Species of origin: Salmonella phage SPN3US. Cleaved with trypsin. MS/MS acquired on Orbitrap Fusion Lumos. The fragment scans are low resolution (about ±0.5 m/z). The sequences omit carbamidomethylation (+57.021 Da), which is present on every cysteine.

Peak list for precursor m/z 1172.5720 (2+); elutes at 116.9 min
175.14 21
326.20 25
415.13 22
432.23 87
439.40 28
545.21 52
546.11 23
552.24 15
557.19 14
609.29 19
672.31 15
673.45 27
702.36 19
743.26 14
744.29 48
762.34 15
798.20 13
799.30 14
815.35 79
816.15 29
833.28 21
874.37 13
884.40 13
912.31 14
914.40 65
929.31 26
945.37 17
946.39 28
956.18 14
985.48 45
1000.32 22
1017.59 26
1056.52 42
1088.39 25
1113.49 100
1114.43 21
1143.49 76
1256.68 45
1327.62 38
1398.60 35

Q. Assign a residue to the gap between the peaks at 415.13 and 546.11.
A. Measured gap 130.98 versus residue mass 131.04: a match to methionine (M).

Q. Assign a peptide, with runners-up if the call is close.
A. DANNMTDALAALSAAVAAQLPCR
ID confidence: 99%
Not ruled out: none

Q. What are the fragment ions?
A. 432.23 is y3; 815.35 is y7; 1143.49 is y11; 914.40 is y8; 545.21 is y4; 744.29 is y6; 985.48 is y9; 1256.68 is y12; 1056.52 is y10; 1327.62 is y13; 1398.60 is y14; 946.39 is b9; 673.45 is y5; 929.31 is b9-NH3; 1088.39 is b11; 546.11 is b5; 415.13 is b4; 1000.32 is b10-NH3; 175.14 is y1; 833.28 is b8; 762.34 is b7

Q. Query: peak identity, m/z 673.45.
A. The identity of the m/z 673.45 peak is y5: the last 5 residues (QLPCR), charge 1+.